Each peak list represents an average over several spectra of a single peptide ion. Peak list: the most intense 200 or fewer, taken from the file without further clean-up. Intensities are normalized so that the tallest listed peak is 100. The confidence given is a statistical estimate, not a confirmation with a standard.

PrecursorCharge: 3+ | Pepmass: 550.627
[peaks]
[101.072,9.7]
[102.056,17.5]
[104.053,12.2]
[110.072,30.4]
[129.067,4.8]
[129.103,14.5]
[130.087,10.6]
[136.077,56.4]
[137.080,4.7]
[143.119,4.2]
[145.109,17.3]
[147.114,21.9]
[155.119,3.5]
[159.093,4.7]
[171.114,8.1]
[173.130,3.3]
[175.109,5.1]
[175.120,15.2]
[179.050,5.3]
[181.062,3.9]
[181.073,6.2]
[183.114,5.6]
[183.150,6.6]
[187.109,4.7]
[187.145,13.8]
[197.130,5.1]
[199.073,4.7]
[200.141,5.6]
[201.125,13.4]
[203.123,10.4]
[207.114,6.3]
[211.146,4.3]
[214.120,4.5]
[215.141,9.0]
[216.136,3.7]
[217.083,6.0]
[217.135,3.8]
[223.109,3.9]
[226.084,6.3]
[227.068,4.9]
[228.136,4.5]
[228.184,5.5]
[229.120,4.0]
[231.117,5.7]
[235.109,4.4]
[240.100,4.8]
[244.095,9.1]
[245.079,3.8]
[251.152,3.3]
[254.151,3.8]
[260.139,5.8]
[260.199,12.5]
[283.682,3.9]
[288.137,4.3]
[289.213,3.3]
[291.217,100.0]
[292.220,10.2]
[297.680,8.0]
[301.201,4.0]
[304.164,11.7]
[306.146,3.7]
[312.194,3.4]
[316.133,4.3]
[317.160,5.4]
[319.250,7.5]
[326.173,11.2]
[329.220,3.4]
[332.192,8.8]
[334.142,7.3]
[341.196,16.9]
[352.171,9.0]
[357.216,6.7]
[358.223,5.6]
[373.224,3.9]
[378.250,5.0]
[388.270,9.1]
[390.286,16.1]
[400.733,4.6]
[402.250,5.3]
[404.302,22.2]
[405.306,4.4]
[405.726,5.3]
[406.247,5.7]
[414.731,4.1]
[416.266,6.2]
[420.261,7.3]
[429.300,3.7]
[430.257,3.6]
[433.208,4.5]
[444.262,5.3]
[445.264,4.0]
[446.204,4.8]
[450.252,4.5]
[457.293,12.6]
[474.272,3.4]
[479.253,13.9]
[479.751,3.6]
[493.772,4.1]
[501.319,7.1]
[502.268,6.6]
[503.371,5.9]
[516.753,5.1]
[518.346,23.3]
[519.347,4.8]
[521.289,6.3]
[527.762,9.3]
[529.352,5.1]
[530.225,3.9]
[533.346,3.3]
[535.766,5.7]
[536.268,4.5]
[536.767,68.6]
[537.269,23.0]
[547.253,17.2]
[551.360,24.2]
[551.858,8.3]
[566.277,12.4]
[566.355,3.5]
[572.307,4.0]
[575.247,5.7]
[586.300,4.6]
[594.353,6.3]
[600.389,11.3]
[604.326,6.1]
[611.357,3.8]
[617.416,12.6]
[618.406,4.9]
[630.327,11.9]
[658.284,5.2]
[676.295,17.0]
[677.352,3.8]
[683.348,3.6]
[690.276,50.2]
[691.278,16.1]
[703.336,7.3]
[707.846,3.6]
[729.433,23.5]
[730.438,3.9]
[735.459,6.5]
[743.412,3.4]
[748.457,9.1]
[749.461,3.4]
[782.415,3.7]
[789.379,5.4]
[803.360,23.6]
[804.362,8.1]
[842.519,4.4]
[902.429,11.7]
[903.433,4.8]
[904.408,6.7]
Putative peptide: (itraq4)-GDEEDIVMVNLK(itraq4)
Est. probability: 99%
Modified residues: an iTRAQ 4-plex tag on the N-terminus and an iTRAQ 4-plex tag on K12
Chemical formula: C65[13C]6H120N16[15N]2O24S
Theoretical neutral mass: 1648.8586 Da
Explained intensity: 29%
Residues whose order the peaks leave open: G1-D2
Fragment matches:
immonium E: 102.06
immonium M: 104.05
intact tag: 145.11
y1: 291.22
y1 isotope: 292.22
b2: 317.16
y2: 404.30
y2 isotope: 405.31
b3: 446.20
y3-NH3: 501.32
y3: 518.35
y3 isotope: 519.35
a4: 547.25
b4: 575.25
y4-NH3: 600.39
y4: 617.42
b5: 690.28
b5 isotope: 691.28
y5: 748.46
y5 isotope: 749.46
b6: 803.36
b6 isotope: 804.36
b7: 902.43
b7 isotope: 903.43

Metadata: The biological source of the sample is Plasmodium falciparum. Fragmented using HCD.